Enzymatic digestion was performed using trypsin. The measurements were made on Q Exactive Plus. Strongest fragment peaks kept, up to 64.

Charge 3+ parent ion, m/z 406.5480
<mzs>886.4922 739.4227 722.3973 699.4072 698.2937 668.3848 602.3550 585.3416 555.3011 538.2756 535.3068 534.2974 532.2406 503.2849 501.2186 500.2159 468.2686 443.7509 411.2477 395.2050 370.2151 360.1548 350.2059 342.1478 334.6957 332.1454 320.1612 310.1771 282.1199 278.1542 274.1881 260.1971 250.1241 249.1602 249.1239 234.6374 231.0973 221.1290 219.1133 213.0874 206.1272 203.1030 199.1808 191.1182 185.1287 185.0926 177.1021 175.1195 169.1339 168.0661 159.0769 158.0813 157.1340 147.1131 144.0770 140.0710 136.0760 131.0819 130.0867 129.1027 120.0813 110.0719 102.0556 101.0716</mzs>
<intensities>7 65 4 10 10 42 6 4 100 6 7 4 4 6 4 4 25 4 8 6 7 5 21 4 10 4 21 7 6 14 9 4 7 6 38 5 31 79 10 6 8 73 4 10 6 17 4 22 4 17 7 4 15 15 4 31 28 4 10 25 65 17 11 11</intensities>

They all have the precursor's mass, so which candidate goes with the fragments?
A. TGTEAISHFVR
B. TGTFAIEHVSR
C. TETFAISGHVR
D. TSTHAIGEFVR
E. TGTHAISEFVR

Answer: C

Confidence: 99%
Fragment ions: 102.0556 (E immonium), 110.0719 (H immonium), 120.0813 (F immonium), 157.1340 (internal AI-28), 175.1195 (y1), 185.1287 (internal AI), 191.1182 (internal FA-28), 203.1030 (a2), 206.1272 (y3^2), 213.0874 (b2-18), 219.1133 (internal FA), 221.1290 (internal TF-28), 231.0973 (b2), 234.6374 (y4^2), 249.1239 (internal TF), 274.1881 (y2), 278.1542 (y5^2), 282.1199 (internal SGH), 320.1612 (internal TFA), 332.1454 (b3), 334.6957 (y6^2), 370.2151 (y7^2), 395.2050 (internal ISGH), 411.2477 (y3), 443.7509 (y8^2), 468.2686 (y4), 532.2406 (b5-18), 538.2756 (y5-17), 555.3011 (y5), 668.3848 (y6), 722.3973 (y7-17), 739.4227 (y7), 886.4922 (y8)